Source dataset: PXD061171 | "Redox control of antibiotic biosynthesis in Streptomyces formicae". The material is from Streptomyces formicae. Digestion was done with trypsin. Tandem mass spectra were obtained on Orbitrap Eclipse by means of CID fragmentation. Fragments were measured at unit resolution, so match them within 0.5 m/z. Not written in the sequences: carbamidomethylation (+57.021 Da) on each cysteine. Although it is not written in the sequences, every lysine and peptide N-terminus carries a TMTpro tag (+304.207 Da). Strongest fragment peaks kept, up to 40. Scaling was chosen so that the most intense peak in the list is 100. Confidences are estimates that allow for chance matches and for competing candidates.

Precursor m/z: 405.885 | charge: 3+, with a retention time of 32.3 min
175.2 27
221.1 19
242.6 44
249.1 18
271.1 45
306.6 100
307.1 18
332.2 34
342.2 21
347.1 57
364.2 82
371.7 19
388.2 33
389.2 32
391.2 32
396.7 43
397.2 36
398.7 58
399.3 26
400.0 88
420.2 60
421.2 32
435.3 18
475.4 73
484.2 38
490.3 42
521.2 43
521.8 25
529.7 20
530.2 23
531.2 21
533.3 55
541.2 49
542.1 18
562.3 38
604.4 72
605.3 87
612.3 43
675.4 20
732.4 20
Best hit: DLAAGHGDR - firm, 99%
Modifications: only the fixed ones; Molecular formula: C44[13C]7H83N15[15N]2O17; Cleavages seen: 7 of 8; Measured neutral mass: 1214.633 Da; Stretches of unproven order: G7-D8
Fragment ions: 306.6 [y6^2+]; 400.0 [prec-H2O^3+]; 604.4 [b3]; 420.2 [b1]; 398.7 [y8^2+]; 347.1 [y3]; 533.3 [b2]; 541.2 [y5]; 271.1 [y5^2+]; 242.6 [y4^2+]; 521.2 [b8^2+]; 612.3 [y6]; 484.2 [y4]; 175.2 [y1]; 342.2 [y7^2+]; 732.4 [b5]; 675.4 [b4]; 435.3 [b6^2+]; 542.1 [y5 13C]